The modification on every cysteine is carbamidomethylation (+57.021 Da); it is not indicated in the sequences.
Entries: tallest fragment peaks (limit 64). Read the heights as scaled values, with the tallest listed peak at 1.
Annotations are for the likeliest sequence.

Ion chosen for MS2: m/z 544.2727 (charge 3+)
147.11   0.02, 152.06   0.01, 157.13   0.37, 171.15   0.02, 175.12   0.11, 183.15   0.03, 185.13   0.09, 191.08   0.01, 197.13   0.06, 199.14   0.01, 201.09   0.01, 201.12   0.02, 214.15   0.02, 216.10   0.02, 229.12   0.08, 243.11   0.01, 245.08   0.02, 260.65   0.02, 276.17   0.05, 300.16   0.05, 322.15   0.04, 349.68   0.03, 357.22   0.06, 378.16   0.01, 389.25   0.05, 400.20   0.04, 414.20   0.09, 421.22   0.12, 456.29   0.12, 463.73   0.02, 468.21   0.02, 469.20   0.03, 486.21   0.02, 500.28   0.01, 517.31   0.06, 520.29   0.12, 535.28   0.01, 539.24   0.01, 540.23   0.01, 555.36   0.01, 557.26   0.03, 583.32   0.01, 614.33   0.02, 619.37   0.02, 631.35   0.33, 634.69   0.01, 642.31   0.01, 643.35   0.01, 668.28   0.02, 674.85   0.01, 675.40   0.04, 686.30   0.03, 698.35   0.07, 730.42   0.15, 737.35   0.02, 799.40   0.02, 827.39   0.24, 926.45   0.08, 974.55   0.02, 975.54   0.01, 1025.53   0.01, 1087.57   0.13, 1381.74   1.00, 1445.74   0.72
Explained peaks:
175.12  y1 +R
276.17  y2 +T
389.25  y3 +L
517.31  y4 +Q
631.35  y5 +N
730.42  y6 +V
486.21  b4
557.26  b5 +A
686.30  b6 +E
500.28  y4-NH3
614.33  y5-NH3
421.22  y7-NH3 2+
468.21  b4-H2O
469.20  b4-NH3
539.24  b5-H2O
540.23  b5-NH3
668.28  b6-H2O
214.15  a2
Peptide call: QLEDAESQVNQLTR
ID confidence: secure, 99%
Precursor mass error: +0.3 ppm | Matched intensity: 22% | Bonds covered: 9 of 13 | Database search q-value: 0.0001 | Organism: Caenorhabditis elegans

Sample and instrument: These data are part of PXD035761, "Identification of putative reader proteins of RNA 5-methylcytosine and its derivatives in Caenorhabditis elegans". Material from Caenorhabditis elegans was analysed. Whole-worm lysate pulldown with biotinylated modified RNA baits; TCEP reduction, iodoacetamide alkylation, Lys-C/trypsin digestion, C18 desalting; nano RP-LC (50 cm EASY-Spray C18, 4 h gradient) on Q Exactive, DDA top-15 HCD; MaxQuant, iBAQ. Sample details: material: whole worm lysate, RNA bait pulldown; time: gravid adult; medium: NGM plates with E. coli HB101. Digest: trypsin. The experiment used Q Exactive as its mass spectrometer. Fragments with a clear isotope pattern were recalculated as singly charged ions.